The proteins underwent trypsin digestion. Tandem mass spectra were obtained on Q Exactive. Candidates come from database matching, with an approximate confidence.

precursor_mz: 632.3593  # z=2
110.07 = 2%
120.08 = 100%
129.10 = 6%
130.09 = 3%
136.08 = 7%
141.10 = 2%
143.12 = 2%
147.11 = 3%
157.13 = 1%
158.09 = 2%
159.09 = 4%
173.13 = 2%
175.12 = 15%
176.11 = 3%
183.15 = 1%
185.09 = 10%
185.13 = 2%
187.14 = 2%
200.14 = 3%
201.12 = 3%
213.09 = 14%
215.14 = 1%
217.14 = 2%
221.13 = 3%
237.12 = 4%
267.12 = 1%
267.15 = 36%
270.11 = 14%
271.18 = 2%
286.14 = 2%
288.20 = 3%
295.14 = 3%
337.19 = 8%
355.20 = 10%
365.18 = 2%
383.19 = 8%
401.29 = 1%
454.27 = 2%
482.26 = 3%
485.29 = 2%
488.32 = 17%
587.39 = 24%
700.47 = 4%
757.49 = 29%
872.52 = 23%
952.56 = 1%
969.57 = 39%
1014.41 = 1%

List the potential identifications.
FFPDGLVSIIR (secure)

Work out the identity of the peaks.
Imm-F = 120.08 | y1-NH3 = 158.09 | int SI-CO = 173.13 | y1 = 175.12 | int PD-CO = 185.09 | int SI = 201.12 | int PD = 213.09 | a2 = 267.15 | int PDG = 270.11 | y2-NH3 = 271.18 | int DGL = 286.14 | y2 = 288.20 | b2 = 295.14 | int PDGL = 383.19 | y3 = 401.29 | int PDGLV = 482.26 | y9++ = 485.29 | y4 = 488.32 | y5 = 587.39 | y6 = 700.47 | y7 = 757.49 | y8 = 872.52 | y9 = 969.57

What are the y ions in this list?
y1, y2, y3, y4, y5, y6, y7, y8 and y9.

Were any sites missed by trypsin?
The peptide contains none.

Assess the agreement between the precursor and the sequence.
The m/z calculates to 632.3584, so the error is +1.4 ppm.